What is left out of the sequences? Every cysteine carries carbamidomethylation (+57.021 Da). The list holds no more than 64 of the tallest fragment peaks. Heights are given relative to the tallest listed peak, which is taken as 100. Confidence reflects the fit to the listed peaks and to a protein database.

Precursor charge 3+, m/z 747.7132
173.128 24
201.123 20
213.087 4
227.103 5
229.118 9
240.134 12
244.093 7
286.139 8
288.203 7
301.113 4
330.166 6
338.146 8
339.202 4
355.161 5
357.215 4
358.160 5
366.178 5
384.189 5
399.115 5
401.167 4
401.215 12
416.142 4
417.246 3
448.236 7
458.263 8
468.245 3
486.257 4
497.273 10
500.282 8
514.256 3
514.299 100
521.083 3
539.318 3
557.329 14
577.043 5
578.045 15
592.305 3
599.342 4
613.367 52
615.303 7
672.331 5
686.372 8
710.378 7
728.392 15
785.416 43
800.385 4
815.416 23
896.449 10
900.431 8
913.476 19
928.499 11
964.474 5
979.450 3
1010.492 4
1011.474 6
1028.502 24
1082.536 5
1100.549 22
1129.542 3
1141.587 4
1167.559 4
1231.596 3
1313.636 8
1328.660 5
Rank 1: SIEKVEEIGDLDQGDVPERL (0.99)
Modified residues: none; Calculated mass: 2240.1172 Da; Mass error: +0.2 ppm; Matched intensity: 79%; Backbone bonds with an ion: 16 of 19; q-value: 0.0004; Taxon: Caenorhabditis elegans; Peptide ends: one end was not made by the enzyme; Residues the ladder does not order: S1-I2, G9-D10, R19-L20
Matched peaks:
173.128 24 a2
201.123 20 b2
213.087 4 none
227.103 5 internal-PE
229.118 9 internal-VE
240.134 12 none
244.093 7 internal-DQ
286.139 8 internal-IGD
288.203 7 y2
301.113 4 internal-DQG
330.166 6 b3
338.146 8 none
339.202 4 internal-EKV-H2O
355.161 5 none
357.215 4 internal-EKV
358.160 5 internal-VEE
366.178 5 none
384.189 5 none
399.115 5 none
401.167 4 internal-GDLD
401.215 12 none
416.142 4 internal-DQGD
417.246 3 y3
448.236 7 y8-H2O²⁺
458.263 8 b4
468.245 3 none
486.257 4 internal-EKVE
497.273 10 y4-NH3
500.282 8 none
514.256 3 none
514.299 100 y4
521.083 3 none
539.318 3 b5-H2O
557.329 14 b5
577.043 5 none
578.045 15 none
592.305 3 none
599.342 4 none
613.367 52 y5
615.303 7 none
672.331 5 none
686.372 8 b6
710.378 7 y6-H2O
728.392 15 y6
785.416 43 y7
800.385 4 none
815.416 23 b7
896.449 10 y8-NH3
900.431 8 none
913.476 19 y8
928.499 11 b8
964.474 5 none
979.450 3 none
1010.492 4 y9-H2O
1011.474 6 y9-NH3
1028.502 24 y9
1082.536 5 b10-H2O
1100.549 22 b10
1129.542 3 none
1141.587 4 y10
1167.559 4 none
1231.596 3 none
1313.636 8 y12
1328.660 5 b12

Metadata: Derived from Caenorhabditis elegans. The sample: strain: syp-4::ha(ie29); gfp::cosa-1(meIs8); genotype: HA-tagged SYP-4, GFP-tagged COSA-1; material: meiotic nuclei from germline; time: young adult (48 hours after L1); medium: peptone-enriched nematode growth medium with E. coli OP50; treatment: bait: anti-HA antibody (SYP-4::HA); extract: anti-HA immunoprecipitation, in-gel digestion. Peptides were produced with chymotrypsin as the protease.